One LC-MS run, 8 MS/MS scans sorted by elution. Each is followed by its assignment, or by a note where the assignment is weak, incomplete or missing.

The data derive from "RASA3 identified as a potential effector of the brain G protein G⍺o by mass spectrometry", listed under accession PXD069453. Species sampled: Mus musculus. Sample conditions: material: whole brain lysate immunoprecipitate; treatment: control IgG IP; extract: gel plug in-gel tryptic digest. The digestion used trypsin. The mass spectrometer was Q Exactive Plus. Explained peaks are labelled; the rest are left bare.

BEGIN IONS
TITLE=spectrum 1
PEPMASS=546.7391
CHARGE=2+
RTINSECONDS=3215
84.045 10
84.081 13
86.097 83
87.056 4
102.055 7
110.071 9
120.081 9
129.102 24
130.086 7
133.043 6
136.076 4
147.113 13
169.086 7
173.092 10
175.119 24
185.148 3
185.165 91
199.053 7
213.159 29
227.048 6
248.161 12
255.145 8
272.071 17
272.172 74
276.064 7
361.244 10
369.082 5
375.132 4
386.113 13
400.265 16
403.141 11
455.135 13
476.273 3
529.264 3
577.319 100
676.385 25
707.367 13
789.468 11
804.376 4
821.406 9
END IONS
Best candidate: none found

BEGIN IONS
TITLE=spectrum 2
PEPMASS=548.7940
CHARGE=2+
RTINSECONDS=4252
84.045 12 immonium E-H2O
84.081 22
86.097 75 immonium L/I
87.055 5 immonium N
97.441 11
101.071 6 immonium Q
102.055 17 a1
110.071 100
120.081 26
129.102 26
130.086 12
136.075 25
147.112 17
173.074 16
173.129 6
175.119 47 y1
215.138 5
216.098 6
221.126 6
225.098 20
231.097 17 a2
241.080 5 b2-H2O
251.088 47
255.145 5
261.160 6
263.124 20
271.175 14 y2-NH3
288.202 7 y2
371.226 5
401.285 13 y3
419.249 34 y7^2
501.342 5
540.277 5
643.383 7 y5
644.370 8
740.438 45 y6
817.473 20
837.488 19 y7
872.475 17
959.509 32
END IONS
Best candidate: EEPPQNLLR picked at isotope +1
ID confidence: probable, 85%

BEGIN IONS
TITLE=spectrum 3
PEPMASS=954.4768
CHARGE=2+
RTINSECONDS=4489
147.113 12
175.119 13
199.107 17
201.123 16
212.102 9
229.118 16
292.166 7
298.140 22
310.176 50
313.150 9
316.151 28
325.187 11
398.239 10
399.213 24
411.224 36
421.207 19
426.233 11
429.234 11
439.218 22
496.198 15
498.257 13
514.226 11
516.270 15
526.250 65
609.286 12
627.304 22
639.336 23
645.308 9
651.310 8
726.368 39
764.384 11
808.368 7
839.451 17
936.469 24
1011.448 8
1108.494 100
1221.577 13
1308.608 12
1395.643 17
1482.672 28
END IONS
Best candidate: no reliable match

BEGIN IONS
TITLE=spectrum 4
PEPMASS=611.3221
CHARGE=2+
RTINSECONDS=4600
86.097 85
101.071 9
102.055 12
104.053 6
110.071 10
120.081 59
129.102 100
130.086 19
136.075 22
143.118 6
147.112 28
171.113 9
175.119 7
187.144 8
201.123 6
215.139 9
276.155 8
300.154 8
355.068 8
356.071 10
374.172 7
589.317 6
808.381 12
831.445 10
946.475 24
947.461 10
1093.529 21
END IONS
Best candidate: none found

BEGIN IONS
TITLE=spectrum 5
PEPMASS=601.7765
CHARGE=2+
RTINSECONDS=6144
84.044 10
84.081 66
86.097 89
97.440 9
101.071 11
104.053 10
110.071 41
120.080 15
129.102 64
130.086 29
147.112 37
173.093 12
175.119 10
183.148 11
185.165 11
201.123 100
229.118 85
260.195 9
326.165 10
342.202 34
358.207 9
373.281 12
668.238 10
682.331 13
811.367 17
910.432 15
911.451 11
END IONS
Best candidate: unassigned

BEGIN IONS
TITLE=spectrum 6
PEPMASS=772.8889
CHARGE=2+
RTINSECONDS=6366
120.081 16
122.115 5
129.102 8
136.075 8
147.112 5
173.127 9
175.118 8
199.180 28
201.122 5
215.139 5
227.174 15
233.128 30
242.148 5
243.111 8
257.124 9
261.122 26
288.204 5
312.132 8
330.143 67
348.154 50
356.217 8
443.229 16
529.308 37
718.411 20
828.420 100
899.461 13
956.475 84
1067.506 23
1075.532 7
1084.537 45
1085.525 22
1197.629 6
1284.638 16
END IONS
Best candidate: no reliable match

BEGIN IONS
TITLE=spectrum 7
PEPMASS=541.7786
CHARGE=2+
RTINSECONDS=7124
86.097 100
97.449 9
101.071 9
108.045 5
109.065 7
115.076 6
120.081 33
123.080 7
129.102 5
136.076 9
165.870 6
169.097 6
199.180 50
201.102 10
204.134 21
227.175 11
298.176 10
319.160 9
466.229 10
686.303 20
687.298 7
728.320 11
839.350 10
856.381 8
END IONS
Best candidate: unidentified

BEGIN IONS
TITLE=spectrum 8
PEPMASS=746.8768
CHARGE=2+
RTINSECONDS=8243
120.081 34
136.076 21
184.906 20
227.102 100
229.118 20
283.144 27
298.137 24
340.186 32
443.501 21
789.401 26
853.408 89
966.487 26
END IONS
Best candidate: no peptide assigned